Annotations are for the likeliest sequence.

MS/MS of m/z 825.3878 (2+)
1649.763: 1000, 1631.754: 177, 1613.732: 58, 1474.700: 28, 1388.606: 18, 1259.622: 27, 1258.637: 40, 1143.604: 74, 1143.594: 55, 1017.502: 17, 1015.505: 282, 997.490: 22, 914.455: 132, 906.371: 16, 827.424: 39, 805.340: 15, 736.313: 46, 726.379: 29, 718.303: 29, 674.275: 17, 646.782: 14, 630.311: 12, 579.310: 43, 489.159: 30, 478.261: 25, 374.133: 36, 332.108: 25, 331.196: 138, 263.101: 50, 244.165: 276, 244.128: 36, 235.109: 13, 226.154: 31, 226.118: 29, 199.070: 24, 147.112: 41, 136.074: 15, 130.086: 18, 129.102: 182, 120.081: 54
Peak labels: 120.081 F immonium | 129.102 y1-H2O | 130.086 y1-NH3 | 147.112 y1 | 226.154 y2-H2O | 235.109 a2 | 244.128 int(DK) | 244.165 y2 | 263.101 b2 | 331.196 y3 | 332.108 int(SED) | 374.133 b3-H2O | 478.261 y4 | 489.159 b4-H2O | 579.310 y5 | 718.303 b6-H2O | 726.379 y6 | 736.313 b6 | 805.340 b7-H2O | 827.424 y7 | 906.371 b8-H2O | 914.455 y8 | 997.490 y9-H2O | 1015.505 y9 | 1143.604 y10 | 1258.637 y11 | 1388.606 b12-H2O | 1474.700 y13 | 1649.763 prec
Best match: [Formyl]-FSEDKTSTFTFSPK
ID confidence: 85%
Other possibilities: something else, probability 15%
Modified residues: formylation on the N-terminus
Molecular formula: C75H108N16O26
Calculated mass: 1648.7621 Da
Matched intensity: 86%
Bond coverage: 13 of 13
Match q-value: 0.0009
Taxon: Flavobacterium johnsoniae

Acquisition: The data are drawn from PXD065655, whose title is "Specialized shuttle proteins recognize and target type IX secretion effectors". Organism of origin: Flavobacterium johnsoniae. Experimental condition: strain: CJ1827 (streptomycin-resistant derivative of ATCC 17061); material: cell lysate; medium: Casitone Yeast Extract (CYE); extract: anti-GFP co-immunoprecipitation after DSSO cross-linking. Proteins were subjected to digestion with trypsin. Spectrometer: Q Exactive Plus. Peaks come from MaxQuant's processed lists, in which most multiply charged fragments are given as 1+.